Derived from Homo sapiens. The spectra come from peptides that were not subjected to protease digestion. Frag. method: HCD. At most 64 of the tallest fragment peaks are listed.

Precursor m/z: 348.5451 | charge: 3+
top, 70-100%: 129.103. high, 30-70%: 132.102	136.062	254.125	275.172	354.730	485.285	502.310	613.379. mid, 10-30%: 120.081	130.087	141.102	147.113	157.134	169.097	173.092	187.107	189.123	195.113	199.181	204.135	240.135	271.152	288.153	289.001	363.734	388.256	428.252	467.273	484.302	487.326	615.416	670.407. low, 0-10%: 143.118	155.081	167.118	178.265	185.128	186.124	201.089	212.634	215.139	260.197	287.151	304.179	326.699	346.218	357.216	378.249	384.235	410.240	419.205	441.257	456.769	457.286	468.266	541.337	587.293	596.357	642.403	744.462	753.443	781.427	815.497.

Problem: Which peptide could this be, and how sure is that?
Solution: NRLTKIEGL (99%)

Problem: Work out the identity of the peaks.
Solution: 132.102: y1 +L; 189.123: y2 +G; 271.152: b2 +NR; 384.235: b3 +L; 485.285: b4 +T; 613.379: b5 +K; 363.734: b6^2+ +I; 428.252: b7^2+ +E; 456.769: b8^2+ +G; 541.337: y5-H2O; 254.125: b2-NH3; 467.273: b4-H2O; 596.357: b5-NH3; 354.730: b6-H2O^2+; 457.286: a4

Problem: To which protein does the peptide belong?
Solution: Protein phosphatase 1 regulatory subunit 7 (PPP1R7, Q15435), residues 240 to 248.